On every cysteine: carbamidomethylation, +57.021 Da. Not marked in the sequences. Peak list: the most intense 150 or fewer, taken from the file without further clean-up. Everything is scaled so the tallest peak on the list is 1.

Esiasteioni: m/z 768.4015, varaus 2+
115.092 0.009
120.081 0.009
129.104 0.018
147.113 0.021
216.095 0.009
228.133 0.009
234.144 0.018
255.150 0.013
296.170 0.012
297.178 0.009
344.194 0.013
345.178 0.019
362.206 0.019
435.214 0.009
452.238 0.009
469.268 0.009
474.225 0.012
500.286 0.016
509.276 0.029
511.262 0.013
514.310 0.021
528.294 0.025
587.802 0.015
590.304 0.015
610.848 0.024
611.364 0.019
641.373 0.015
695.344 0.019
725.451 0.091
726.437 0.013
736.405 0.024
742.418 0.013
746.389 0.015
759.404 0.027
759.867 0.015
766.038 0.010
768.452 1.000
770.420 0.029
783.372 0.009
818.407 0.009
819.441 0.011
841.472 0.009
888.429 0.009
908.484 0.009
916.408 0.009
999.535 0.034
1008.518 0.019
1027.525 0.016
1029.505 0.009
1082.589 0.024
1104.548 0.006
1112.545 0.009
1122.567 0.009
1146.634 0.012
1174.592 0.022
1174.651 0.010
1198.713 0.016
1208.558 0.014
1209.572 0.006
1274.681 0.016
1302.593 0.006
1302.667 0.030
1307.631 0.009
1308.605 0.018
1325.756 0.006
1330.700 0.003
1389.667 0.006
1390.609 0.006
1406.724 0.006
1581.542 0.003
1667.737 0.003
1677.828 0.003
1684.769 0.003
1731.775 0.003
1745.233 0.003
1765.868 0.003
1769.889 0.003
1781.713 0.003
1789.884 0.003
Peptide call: NRKELEAWFQSK
Assignment confidence: 99%
Chemical formula: C69H106N20O20
Calculated monoisotopic mass: 1534.7892 Da
Mass error: -0.5 ppm
Bond coverage: 8 of 11
Precursor neutral mass: 1534.788 Da
Stretches of unproven order: N1-E4
Fragment annotation: 999.54 a8; 1302.67 b10; 509.28 y4; 770.42 b6; 759.40 precursor-H2O++; 528.29 b4; 1174.59 b9; 147.11 y1; 345.18 y3-NH3; 362.21 y3; 695.34 y5; 1008.52 y8; 129.10 y1-H2O; 234.14 y2; 1027.53 b8; 587.80 b9++; 641.37 b5; 344.19 y3-H2O; 511.26 b4-NH3; 742.42 a6; 120.08 Imm-F; 1389.67 b11

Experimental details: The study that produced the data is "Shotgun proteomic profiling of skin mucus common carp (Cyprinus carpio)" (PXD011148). Sampled organism(s): Cyprinus carpio. The sample: material: skin mucus; treatment: Ichthyophthirius multifiliis exposure by cohabitation; time: 1 day post-exposure; group: exposed 1 day. Cleaved with trypsin. Measurements were performed with TripleTOF 5600 as the instrument.